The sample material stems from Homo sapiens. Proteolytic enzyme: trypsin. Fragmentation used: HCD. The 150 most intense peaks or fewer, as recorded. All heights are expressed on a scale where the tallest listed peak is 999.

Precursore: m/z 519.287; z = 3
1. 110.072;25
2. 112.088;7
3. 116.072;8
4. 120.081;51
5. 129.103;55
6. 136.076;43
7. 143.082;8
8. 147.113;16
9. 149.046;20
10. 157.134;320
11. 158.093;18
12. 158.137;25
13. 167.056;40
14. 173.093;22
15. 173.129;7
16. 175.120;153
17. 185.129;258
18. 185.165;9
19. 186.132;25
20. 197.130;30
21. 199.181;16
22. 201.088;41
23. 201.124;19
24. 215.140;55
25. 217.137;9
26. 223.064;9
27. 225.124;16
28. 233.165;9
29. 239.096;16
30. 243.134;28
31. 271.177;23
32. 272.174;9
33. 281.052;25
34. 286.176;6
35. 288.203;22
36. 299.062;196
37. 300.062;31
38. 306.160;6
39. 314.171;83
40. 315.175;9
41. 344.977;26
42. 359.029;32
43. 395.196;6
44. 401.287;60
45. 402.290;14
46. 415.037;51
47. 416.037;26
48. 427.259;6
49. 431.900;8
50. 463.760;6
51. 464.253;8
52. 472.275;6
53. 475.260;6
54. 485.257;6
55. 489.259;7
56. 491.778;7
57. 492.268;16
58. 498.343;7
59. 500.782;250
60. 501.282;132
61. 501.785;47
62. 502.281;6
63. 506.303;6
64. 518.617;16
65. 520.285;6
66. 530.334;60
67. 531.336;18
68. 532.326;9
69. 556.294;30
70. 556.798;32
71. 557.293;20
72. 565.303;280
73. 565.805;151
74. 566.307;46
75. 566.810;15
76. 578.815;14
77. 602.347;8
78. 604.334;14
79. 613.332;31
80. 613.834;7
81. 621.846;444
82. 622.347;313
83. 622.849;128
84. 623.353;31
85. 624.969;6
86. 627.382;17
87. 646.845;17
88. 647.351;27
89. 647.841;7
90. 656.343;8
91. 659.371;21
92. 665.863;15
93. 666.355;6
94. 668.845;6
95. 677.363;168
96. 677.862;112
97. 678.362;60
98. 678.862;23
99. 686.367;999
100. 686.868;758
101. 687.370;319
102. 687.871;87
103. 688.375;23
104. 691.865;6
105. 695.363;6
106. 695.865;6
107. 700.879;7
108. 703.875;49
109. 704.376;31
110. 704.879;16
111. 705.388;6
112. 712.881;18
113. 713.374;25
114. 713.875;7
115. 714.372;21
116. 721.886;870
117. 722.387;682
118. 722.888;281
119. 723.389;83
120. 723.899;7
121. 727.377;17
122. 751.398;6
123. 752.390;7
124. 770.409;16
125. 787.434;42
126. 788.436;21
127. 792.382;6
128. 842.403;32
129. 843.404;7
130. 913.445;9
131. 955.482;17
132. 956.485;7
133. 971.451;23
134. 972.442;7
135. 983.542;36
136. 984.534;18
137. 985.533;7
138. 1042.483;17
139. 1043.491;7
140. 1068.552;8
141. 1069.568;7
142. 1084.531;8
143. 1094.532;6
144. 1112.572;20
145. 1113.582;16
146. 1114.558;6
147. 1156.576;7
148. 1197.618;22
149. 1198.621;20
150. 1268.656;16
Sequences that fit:
- LAELEGRQEELLR (prob. 99%)
Modifications: none
Formula: C66H114N20O23
Calculated mass: 1554.8366 Da
Backbone bonds with an ion: 12 of 12
Protein: Coiled-coil domain-containing protein 85B (CCDC85B, Q15834)
Protein's organism: Homo sapiens
Residues whose order the peaks leave open: none
Peaks accounted for: 175.120: y1 | 288.203: y2 | 401.287: y3 | 530.334: y4 | 659.371: y5 | 787.434: y6 | 472.275: y7^2+ | 500.782: y8^2+ | 565.303: y9^2+ | 621.846: y10^2+ | 686.367: y11^2+ | 721.886: y12^2+ | 185.129: b2 | 314.171: b3 | 427.259: b4 | 556.294: b5 | 1268.656: b11 | 158.093: y1-NH3 | 271.177: y2-NH3 | 770.409: y6-NH3 | 463.760: y7-NH3^2+ | 491.778: y8-H2O^2+ | 492.268: y8-NH3^2+ | 1112.572: y9-NH3 | 613.332: y10-NH3^2+ | 677.363: y11-H2O^2+ | 712.881: y12-H2O^2+ | 713.374: y12-NH3^2+ | 752.390: b7-NH3 | 157.134: a2 | 286.176: a3 | 173.093: int AE-CO | 201.088: int AE | 215.140: int EL-CO | 225.124: int EL-H2O | 243.134: int EL | 112.088: imm(R-NH3) | 158.137: a2 isotope | 186.132: b2 isotope | 315.175: b3 isotope | 402.290: y3 isotope | 501.282: y8^2+ isotope | 501.785: y8^2+ 2nd isotope | 531.336: y4 isotope | 557.293: b5 isotope | 565.805: y9^2+ isotope | 566.307: y9^2+ 2nd isotope | 566.810: y9^2+ 3rd isotope | 613.834: y10-NH3^2+ isotope | 622.347: y10^2+ isotope | 622.849: y10^2+ 2nd isotope | 623.353: y10^2+ 3rd isotope | 677.862: y11-H2O^2+ isotope | 678.362: y11-H2O^2+ 2nd isotope | 678.862: y11-H2O^2+ 3rd isotope | 686.868: y11^2+ isotope | 687.370: y11^2+ 2nd isotope | 687.871: y11^2+ 3rd isotope | 713.875: y12-NH3^2+ isotope | 722.387: y12^2+ isotope | 722.888: y12^2+ 2nd isotope | 723.389: y12^2+ 3rd isotope | 788.436: y6 isotope | 1113.582: y9-NH3 isotope